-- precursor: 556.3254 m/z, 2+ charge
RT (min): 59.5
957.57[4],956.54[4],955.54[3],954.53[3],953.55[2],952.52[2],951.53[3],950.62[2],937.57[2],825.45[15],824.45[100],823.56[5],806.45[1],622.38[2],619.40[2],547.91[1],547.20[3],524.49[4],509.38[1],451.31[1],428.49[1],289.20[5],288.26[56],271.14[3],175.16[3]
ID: [TMTpro]-GFLSDLR, 0.95
Formula: C44[13C]7H83N11[15N]2O14
Calculated monoisotopic mass: 1110.6358 Da
Explained intensity: 80%
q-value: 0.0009
From protein: NIF3-like protein 1 (NIF3L1, Q9GZT8)
Residues: 345-351
Taxon: Homo sapiens
Stretches of unproven order: G1-F2, S4-D5
Peak assignments: 175.16 is y1, 271.14 is y2-NH3, 288.26 is y2, 509.38 is b2, 622.38 is b3, 806.45 is b5-H2O, 824.45 is b5, 825.45 is b5 iso1, 937.57 is b6

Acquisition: The sample was sourced from Homo sapiens. Recorded for this sample: material: retina (macular punch inferior to fovea); mixed in multiplex: post-mortem interval 12 h and 18 h, 7 donors; fraction: high pH fraction 29% acetonitrile. The proteins were cleaved with trypsin. Instrument: Orbitrap Eclipse (fragmentation by CID). Fragment m/z values are accurate only to about 0.5.